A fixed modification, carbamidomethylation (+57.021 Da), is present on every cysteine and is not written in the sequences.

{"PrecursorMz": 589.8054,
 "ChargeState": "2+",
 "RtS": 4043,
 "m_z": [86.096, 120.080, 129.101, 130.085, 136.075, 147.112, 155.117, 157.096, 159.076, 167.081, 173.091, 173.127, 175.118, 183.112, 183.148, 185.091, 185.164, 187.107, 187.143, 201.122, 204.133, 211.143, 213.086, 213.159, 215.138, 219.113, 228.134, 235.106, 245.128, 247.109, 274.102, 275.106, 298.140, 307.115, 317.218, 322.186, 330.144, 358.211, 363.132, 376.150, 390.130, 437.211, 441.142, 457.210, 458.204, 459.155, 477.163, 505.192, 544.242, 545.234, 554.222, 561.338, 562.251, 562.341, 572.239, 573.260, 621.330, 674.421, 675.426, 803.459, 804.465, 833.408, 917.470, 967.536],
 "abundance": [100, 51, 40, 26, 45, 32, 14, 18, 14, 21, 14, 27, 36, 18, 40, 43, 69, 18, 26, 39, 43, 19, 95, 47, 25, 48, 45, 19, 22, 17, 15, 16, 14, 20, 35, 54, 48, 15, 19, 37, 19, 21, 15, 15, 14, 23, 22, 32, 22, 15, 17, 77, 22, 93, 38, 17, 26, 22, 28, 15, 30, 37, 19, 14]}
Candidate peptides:
1. (+26.02)-EGYEIPFLGK (confidence 0.90)
Cleavages seen: 7 of 9
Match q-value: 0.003
Residues the ladder does not order: E1-G2, P6-F7
Ions assigned: [(86.096, "imm(L/I)"), (120.080, "imm(F)"), (129.101, "y1-H2O"), (130.085, "y1-NH3"), (136.075, "imm(Y)"), (147.112, "y1"), (185.091, "a2"), (187.107, "y2-NH3"), (204.133, "y2"), (213.086, "b2"), (317.218, "y3"), (358.211, "int IPF"), (376.150, "b3"), (505.192, "b4"), (561.338, "y5"), (674.421, "y6"), (803.459, "y7")]

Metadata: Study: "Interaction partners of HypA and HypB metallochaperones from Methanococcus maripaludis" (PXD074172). Source organism: Methanococcus maripaludis. Conditions of this sample: material: Strep-Tactin affinity-purified protein complexes. Digestion of the proteins employed trypsin. MS instrument: Orbitrap Fusion Lumos.